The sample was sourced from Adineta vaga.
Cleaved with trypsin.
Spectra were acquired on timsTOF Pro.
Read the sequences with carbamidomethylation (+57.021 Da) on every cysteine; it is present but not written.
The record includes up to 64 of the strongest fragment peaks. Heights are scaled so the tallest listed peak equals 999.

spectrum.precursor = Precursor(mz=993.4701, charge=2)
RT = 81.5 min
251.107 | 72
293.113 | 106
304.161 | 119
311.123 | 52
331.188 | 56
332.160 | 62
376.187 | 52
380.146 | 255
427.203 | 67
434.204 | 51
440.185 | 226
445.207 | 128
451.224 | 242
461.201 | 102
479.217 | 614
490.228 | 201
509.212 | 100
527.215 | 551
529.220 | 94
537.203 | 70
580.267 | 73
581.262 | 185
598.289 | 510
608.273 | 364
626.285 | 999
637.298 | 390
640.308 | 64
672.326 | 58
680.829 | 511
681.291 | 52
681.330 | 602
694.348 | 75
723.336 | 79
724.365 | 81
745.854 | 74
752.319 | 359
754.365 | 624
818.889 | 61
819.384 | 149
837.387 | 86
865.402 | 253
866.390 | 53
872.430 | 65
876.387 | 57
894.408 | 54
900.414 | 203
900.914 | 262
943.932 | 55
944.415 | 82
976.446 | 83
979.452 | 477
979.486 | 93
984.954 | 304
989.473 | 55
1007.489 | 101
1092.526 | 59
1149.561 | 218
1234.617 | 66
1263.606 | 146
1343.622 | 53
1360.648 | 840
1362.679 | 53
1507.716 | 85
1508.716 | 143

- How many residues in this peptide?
  17 residues.

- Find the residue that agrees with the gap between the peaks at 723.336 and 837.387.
  Difference 114.051, in line with asparagine (N) (residue mass 114.043).

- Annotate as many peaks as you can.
  m/z 304.161: y2 +ER
m/z 490.228: y4 +GE
m/z 637.298: y5 +F
m/z 752.319: y6 +D
m/z 865.402: y7 +L
m/z 979.452: y8 +N
m/z 1092.526: y9 +L
m/z 1149.561: y10 +G
m/z 1263.606: y11 +N
m/z 1360.648: y12 +P
m/z 680.829: y12^2
m/z 1507.716: y13 +F
m/z 754.365: y13^2
m/z 818.889: y14^2 +E
m/z 900.414: y15^2 +Y
m/z 943.932: y16^2 +S
m/z 479.217: b4
m/z 626.285: b5 +F
m/z 723.336: b6 +P
m/z 837.387: b7 +N
m/z 894.408: b8 +G
m/z 1007.489: b9 +L
m/z 1234.617: b11 +NL
m/z 1343.622: y12-NH3
m/z 672.326: y12-NH3^2
m/z 745.854: y13-NH3^2
m/z 332.160: b3-H2O
m/z 461.201: b4-H2O
m/z 608.273: b5-H2O
m/z 876.387: b8-H2O
m/z 989.473: b9-H2O
m/z 451.224: a4
m/z 598.289: a5
m/z 979.486: a9
m/z 984.954: prec-NH3^2
m/z 293.113: int YE
m/z 376.187: int LDF
m/z 380.146: int SYE
m/z 440.185: int YEF
m/z 527.215: int SYEF
m/z 681.330: y12^2+i
m/z 900.914: y15^2+i
m/z 1508.716: y13+i

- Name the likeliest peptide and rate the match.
  1. VSYEFPNGLNLDFGEER [firm, 99%]

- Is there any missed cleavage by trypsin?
  None.

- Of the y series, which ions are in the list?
  y2, y4, y5, y6, y7, y8, y9, y10, y11, y12, y13, y14, y15 and y16.